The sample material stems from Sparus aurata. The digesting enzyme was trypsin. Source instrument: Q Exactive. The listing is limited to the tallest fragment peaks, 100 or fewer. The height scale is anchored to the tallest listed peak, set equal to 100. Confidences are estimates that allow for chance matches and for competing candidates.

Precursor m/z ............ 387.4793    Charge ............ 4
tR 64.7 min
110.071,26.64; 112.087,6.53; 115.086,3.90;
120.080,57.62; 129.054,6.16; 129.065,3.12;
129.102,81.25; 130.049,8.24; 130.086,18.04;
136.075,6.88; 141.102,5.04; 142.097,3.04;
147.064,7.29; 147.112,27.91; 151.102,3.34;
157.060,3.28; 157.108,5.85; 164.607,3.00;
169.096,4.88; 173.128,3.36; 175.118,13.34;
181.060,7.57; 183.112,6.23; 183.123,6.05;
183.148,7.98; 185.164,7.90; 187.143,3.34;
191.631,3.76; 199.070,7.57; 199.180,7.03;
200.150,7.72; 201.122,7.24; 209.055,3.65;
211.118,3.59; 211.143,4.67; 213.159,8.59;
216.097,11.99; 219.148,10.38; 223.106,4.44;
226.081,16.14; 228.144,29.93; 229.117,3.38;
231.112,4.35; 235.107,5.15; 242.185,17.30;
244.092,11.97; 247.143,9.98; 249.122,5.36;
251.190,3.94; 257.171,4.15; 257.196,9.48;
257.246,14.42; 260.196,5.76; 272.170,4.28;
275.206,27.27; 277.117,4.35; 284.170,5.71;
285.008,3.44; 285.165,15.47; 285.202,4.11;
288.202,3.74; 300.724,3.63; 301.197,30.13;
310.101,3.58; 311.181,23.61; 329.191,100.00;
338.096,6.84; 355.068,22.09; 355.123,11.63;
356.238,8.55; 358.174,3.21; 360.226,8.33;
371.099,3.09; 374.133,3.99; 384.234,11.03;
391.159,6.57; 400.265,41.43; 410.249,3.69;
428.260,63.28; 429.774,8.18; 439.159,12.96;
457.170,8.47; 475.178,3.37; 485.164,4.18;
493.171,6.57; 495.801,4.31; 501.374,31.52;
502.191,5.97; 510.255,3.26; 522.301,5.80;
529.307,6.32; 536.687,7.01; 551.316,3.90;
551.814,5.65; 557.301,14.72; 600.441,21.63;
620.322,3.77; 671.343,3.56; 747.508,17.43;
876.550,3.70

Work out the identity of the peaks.
y1 +K	147.112
y2 +K	275.206
y4 +LL	501.374
y4²⁺	251.190
y5 +V	600.441
y5²⁺	300.724
y6 +F	747.508
y7 +E	876.550
y8²⁺ +N	495.801
b2 +RA	228.144
b3 +T	329.191
b4 +V	428.260
b5 +E	557.301
b6 +N	671.343
y1-H2O	129.102
y1-NH3	130.086
y2-H2O	257.196
y7-H2O²⁺	429.774
y9-H2O²⁺	551.316
b2-NH3	211.118
b3-H2O	311.181
b4-H2O	410.249
a2	200.150
a3	301.197
a4	400.265
a5	529.307
internal TV-CO	173.128
internal TV-H2O	183.112
internal VL-CO	185.164
internal TV	201.122
internal VL	213.159
internal EN-CO	216.097
internal FV-CO	219.148
internal EN-H2O	226.081
internal VE	229.117
internal LK	242.185
internal EN	244.092
internal FV	247.143
internal EF-CO	249.122
internal EF	277.117
internal FVL	360.226
internal NEF	391.159
R-NH3 immonium	112.087
F immonium	120.080

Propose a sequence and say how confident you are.
RATVENEFVLLKK (99%)

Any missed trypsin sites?
Uncut after R1 and K12; total 2.

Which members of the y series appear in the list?
y1, y2, y4, y5, y6, y7 and y8.

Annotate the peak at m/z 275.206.
What appears at m/z 275.206 is y2, namely the last 2 residues (KK), charge 1+.